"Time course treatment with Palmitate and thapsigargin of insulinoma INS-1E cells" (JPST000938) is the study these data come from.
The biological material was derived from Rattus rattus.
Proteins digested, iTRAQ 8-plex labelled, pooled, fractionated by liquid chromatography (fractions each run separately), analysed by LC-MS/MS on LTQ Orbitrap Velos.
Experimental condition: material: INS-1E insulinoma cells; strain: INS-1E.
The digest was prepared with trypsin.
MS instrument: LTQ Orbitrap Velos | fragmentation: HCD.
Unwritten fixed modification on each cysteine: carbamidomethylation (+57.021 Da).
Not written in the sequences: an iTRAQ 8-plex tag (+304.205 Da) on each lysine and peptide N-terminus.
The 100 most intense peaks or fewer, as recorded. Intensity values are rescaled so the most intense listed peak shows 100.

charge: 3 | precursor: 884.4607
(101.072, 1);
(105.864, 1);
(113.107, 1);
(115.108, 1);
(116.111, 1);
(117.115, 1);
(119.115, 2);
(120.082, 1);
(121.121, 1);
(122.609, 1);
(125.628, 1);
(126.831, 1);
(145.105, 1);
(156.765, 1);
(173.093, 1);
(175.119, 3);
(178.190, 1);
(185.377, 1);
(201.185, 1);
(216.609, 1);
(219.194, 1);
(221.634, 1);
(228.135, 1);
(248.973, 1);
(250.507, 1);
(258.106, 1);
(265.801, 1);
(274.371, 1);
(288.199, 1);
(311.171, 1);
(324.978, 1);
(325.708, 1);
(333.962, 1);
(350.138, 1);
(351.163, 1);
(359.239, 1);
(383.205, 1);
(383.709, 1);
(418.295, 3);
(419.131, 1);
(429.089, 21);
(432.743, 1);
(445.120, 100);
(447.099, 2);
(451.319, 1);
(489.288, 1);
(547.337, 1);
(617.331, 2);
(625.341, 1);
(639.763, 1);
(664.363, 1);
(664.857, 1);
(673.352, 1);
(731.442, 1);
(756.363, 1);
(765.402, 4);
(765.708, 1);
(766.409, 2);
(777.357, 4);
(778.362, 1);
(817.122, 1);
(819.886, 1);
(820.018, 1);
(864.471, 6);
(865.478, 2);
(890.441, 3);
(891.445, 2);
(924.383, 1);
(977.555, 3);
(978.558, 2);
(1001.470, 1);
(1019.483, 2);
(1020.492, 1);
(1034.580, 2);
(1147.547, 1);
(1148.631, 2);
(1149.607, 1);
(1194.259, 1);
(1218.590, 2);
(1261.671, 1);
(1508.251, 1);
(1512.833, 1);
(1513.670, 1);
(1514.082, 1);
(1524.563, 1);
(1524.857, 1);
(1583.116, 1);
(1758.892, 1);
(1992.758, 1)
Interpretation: LEW[+31.9898]VLGNITAAQELCEEALR (prob. 90%)
Mods: dioxidation on W3
Precursor error: +0.9 ppm
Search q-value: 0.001
Stretches of unproven order: I8-A10
Interpreted peaks: 101.072 [immonium Q], 113.107 [reporter], 115.108 [reporter], 116.111 [reporter], 117.115 [reporter], 119.115 [reporter], 121.121 [reporter], 175.119 [y1], 288.199 [y2], 359.239 [y3], 418.295 [b1], 547.337 [b2], 617.331 [y5], 765.402 [b3], 766.409 [b3 isotope], 777.357 [y6], 778.362 [y6 isotope], 864.471 [b4], 865.478 [b4 isotope], 890.441 [y7], 891.445 [y7 isotope], 977.555 [b5], 978.558 [b5 isotope], 1001.470 [y8-H2O], 1019.483 [y8], 1020.492 [y8 isotope], 1034.580 [b6], 1147.547 [y9], 1148.631 [b7], 1218.590 [y10]